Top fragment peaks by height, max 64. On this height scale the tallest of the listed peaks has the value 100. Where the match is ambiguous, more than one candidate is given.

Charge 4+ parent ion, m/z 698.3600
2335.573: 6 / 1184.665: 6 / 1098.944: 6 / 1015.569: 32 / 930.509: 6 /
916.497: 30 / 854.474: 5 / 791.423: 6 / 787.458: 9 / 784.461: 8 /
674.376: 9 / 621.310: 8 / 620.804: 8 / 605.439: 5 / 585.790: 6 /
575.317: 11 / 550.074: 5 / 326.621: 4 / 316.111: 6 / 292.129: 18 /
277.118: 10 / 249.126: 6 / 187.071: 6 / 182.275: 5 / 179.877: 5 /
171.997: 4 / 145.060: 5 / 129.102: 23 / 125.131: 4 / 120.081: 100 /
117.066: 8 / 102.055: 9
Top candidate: unidentified
Observed mass: 2789.411 Da

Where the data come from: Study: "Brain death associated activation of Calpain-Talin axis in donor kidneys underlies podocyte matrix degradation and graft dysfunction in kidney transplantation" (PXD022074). The sample was sourced from Homo sapiens. Recorded for this sample: run type: fraction series; material: kidney cortex biopsy, pooled; fraction: gel slice 01. The peptides result from digestion with trypsin. MS/MS acquired on Q Exactive HF.